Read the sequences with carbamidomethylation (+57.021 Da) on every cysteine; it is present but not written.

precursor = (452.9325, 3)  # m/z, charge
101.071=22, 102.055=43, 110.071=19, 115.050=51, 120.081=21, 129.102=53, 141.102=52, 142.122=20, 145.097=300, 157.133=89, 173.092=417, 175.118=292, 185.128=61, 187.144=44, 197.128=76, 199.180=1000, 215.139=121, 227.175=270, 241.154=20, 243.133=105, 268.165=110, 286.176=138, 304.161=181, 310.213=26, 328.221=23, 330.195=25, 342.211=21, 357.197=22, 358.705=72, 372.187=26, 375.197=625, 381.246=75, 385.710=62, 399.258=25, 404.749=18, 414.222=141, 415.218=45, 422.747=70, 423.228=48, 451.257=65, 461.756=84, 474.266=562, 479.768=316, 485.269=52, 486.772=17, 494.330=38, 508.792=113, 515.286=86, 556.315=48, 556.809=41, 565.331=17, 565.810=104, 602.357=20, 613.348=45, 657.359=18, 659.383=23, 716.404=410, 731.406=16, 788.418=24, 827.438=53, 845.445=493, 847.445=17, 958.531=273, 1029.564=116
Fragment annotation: immonium E at 102.055, int TA-CO at 145.097, int AL-CO at 157.133, int TA at 173.092, y1 at 175.118, int AL at 185.128, int LT-CO at 187.144, int LT-H2O at 197.128, a2 at 199.180, int LT at 215.139, b2 at 227.175, int LE at 243.133, int LTA-H2O at 268.165, int LTA at 286.176, y2 at 304.161, b3-H2O at 310.213, b3 at 328.221, int K[GG]V at 342.211, y5^2+ at 358.705, int EK[GG] at 372.187, y3 at 375.197, b4-H2O at 381.246, b4 at 399.258, y6-H2O^2+ at 414.222, int TALE at 415.218, y6^2+ at 423.228, y4 at 474.266, y7^2+ at 479.768, int LEK[GG] at 485.269, b5-H2O at 494.330, y8^2+ at 515.286, y9-H2O^2+ at 556.809, y9^2+ at 565.810, y10-H2O^2+ at 613.348, y5 at 716.404, y6-H2O at 827.438, y6 at 845.445, y7 at 958.531, y8 at 1029.564
Candidate peptides:
1) LLTALEK[GG]VAER	0.99
PTMs: a diglycine remnant of ubiquitin on K7; Calculated monoisotopic mass: 1355.7773 Da; Explained intensity: 88%; Cleavages seen: 9 of 10; Protein: Antiviral innate immune response effector IFIT1 (Ifit1, Q64282); Species: Mus musculus; Neutral mass: 1355.776 Da

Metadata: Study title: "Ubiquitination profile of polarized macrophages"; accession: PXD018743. The sample analysed here came from Mus musculus. Conditions of this sample: material: macrophages; treatment: lipopolysaccharide; extract: K-ε-GG ubiquitin remnant peptide enrichment. The proteins were cleaved with trypsin. Mass spectrometer: Q Exactive. Fragmentation method: HCD.